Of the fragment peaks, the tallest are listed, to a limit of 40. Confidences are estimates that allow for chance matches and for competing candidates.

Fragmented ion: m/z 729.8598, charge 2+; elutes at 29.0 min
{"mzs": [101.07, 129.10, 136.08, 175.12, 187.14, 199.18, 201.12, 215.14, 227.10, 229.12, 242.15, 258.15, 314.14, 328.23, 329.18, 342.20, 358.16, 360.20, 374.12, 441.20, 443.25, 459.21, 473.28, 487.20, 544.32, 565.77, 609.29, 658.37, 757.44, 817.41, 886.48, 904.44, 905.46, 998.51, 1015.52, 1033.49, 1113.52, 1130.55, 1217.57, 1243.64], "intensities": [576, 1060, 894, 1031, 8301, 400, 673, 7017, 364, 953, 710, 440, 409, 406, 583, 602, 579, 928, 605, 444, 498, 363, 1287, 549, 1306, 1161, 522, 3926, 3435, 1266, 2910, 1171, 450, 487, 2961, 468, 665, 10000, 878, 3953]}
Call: AGISPESPVEMWR, 99%
Chemical formula: C64H99N17O20S
Calculated monoisotopic mass: 1457.6973 Da
Matched intensity: 30%
Bond coverage: 6 of 12
Protein match: Catalytic LigB subunit of aromatic ring-opening dioxygenase (DEACI_1292, A0A8S0W7D9)
Location: 403-415
Species: Acididesulfobacillus acetoxydans
Stretches of unproven order: A1-I3, P8-W12
Peaks accounted for:
- a2, 101.07
- y1, 175.12
- b3, 242.15
- int GIS, 258.15
- int SPE, 314.14
- b4, 329.18
- y9^2, 565.77
- y10^2, 609.29
- y6, 817.41
- y7, 904.44
- y8, 1033.49
- y9-NH3, 1113.52
- y9, 1130.55
- y10, 1217.57
Likely co-fragmented peptide: TLIDEEVNALNAR (2+), giving b2 215.14, y3 360.20, b4 443.25, y4 473.28, y5 544.32, y6 658.37, y7 757.44, y8 886.48, y9 1015.52, y11 1243.64

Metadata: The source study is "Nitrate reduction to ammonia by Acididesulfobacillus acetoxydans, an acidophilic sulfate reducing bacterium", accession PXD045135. The sample material stems from Acididesulfobacillus acetoxydans. The sample: strain: DSM 29876; material: cells; medium: anoxic basal medium with glycerol and yeast extract; time: mid-exponential phase; treatment: nitrate as electron acceptor (20 mM nitrate). The sample was digested using trypsin. Instrument: Orbitrap Exploris 480 (fragmentation by HCD).